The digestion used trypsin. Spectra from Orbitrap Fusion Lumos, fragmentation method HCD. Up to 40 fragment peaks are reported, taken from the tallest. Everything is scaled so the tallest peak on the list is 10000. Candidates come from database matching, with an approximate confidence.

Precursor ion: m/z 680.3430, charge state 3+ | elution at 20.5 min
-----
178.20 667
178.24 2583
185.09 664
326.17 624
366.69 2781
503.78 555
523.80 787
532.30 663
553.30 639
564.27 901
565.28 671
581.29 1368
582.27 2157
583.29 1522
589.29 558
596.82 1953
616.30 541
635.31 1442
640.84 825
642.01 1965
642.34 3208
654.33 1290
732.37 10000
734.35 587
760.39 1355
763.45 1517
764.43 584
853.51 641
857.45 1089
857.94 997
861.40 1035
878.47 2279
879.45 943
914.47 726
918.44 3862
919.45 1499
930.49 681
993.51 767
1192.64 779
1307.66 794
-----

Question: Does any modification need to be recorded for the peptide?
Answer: No.

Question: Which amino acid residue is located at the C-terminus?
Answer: R, arginine.

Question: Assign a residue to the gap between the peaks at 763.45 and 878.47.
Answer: Here the gap is 115.02, a match for aspartate (D) with its residue mass of 115.03.

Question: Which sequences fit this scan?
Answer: DPLARPIDDKGEPASNSTR
Confidence in the match: near certain

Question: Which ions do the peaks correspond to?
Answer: [(564.27, "y5"), (635.31, "y6"), (732.37, "y7"), (366.69, "y7^2"), (861.40, "y8"), (918.44, "y9"), (581.29, "y11^2"), (857.45, "y16^2"), (642.01, "y18^3"), (326.17, "b3"), (763.45, "b7"), (878.47, "b8"), (993.51, "b9"), (1307.66, "b12"), (654.33, "b12^2"), (185.09, "a2"), (642.34, "y18^3 13C")]